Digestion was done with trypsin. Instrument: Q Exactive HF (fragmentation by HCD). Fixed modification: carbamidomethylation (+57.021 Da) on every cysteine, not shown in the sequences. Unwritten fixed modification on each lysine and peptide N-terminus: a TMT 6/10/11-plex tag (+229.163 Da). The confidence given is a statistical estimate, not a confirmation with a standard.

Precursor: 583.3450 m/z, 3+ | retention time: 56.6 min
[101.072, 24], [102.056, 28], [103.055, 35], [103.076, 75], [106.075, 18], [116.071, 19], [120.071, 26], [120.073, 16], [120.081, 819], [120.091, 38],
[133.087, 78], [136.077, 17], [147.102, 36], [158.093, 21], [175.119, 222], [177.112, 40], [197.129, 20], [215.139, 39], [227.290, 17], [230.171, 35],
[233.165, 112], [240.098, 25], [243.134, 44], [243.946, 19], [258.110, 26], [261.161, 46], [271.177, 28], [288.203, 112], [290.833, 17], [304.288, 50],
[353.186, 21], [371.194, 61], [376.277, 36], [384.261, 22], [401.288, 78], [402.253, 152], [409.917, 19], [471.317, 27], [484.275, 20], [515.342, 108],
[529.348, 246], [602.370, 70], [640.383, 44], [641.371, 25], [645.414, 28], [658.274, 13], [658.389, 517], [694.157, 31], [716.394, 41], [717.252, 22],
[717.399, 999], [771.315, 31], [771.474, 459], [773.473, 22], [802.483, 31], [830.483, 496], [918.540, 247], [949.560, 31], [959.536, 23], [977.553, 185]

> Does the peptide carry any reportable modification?
None to report.

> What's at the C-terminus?
Residue: arginine (R).

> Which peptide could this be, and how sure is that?
1) TALSDLFLEQLLR (confident)

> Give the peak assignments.
101.072 imm. Q, 102.056 imm. E, 120.081 imm. F, 158.093 y1-NH3, 175.119 y1, 215.139 internal LE-CO, 230.171 tag ion, 233.165 internal LF-CO, 240.098 internal EQ-H2O, 243.134 internal LE, 258.110 internal EQ, 261.161 internal LF, 271.177 y2-NH3, 288.203 y2, 371.194 internal LEQ, 384.261 y3-NH3, 401.288 y3, 402.253 b2, 484.275 internal LEQL, 515.342 b3, 529.348 y4, 602.370 b4, 640.383 y5-H2O, 658.389 y5, 717.399 b5, 771.474 y6, 802.483 a6, 830.483 b6, 918.540 y7, 949.560 a7, 959.536 b7-H2O, 977.553 b7